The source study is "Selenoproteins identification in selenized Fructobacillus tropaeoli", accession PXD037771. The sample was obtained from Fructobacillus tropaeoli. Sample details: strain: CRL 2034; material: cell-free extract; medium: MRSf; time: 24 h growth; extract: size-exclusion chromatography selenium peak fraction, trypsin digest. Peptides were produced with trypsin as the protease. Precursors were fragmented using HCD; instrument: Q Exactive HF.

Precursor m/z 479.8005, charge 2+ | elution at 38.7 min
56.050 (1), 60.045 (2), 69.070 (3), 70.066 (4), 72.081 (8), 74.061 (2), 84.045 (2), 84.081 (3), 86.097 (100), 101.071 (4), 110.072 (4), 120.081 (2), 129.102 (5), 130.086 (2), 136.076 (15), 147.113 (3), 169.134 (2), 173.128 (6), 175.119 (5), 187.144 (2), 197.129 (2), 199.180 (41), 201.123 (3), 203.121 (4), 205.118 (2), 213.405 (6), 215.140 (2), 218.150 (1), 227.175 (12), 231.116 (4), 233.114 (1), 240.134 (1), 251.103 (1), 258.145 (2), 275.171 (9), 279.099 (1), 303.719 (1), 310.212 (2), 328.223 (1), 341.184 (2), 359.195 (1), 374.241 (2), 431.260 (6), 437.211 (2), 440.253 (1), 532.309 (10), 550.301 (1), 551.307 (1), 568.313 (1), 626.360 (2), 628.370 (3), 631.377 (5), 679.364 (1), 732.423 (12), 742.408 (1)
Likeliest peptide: ILTVTGVGAK
ID confidence: firm, 99%
Alternative assignments: none found
Modified residues: none; Calculated monoisotopic mass: 957.5859 Da; Mass error: +0.6 ppm; Intensity explained: 73%; Backbone bonds with an ion: 8 of 9; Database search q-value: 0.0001; Organism: Fructobacillus tropaeoli; Measured neutral mass: 957.586 Da; Residues whose order the peaks leave open: none
Peak identities: 86.097 (Imm-L/I), 199.180 (a2), 227.175 (b2), 732.423 (y8), 532.309 (y6), 275.171 (y3), 72.081 (Imm-V), 431.260 (y5), 129.102 (y1-H2O), 631.377 (y7), 147.113 (y1), 84.081 (Imm-K-NH3), 201.123 (y2-NH3), 130.086 (y1-NH3), 310.212 (b3-H2O), 74.061 (Imm-T), 197.129 (LT-H2O internal), 187.144 (LT-CO internal), 374.241 (y4), 215.140 (LT internal), 258.145 (y3-NH3), 359.195 (TVTG internal), 328.223 (b3), 218.150 (y2)